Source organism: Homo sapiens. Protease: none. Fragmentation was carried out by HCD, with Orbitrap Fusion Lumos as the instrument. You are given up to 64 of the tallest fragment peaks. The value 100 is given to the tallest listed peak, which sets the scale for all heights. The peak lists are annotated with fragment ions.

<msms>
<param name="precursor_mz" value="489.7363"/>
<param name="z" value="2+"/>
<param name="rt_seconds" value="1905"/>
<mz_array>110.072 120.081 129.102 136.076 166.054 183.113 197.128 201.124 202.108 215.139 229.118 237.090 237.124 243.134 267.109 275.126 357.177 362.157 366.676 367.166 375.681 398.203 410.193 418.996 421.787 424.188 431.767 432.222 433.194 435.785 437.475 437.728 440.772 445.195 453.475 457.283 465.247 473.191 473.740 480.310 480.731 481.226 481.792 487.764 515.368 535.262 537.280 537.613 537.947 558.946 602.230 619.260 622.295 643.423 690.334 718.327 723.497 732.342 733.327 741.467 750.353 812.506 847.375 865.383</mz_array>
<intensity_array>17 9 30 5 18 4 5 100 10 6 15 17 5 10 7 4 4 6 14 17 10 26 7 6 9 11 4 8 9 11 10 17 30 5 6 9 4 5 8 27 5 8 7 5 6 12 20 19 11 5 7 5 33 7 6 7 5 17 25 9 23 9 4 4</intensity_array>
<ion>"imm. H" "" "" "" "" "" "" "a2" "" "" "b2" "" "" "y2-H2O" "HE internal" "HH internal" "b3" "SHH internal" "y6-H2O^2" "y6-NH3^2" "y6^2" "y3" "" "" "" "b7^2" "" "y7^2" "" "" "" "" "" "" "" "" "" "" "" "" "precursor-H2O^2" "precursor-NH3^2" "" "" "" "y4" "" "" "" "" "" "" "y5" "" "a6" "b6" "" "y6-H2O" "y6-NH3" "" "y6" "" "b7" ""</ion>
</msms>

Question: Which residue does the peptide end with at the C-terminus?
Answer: L/I = leucine or isoleucine.

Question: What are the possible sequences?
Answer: DLQSHHEL - almost certain